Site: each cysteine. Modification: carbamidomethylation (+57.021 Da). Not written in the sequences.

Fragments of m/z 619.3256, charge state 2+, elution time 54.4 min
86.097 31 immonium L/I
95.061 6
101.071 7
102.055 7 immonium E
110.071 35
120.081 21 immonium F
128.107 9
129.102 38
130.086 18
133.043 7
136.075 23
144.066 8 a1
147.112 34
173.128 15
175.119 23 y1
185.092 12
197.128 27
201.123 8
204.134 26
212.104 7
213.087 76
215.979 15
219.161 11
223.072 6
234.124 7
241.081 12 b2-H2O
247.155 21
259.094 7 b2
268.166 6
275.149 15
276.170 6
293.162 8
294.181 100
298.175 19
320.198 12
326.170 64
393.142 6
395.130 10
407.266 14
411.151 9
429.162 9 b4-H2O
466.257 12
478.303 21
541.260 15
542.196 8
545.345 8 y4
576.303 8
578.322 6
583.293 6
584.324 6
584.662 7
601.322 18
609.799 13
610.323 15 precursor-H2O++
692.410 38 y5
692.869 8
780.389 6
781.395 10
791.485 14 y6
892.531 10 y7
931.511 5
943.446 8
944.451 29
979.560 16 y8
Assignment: [Acetyl]-ESSTVFELKR
Chance of being right: 0.60
Observed mass: 1236.637 Da

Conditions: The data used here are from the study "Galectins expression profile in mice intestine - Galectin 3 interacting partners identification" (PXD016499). Origin (species): Mus musculus. Experimental condition: strain: C57BL/6; material: jejunum enterocytes. The peptides result from digestion with trypsin. MS/MS fragmentation: HCD.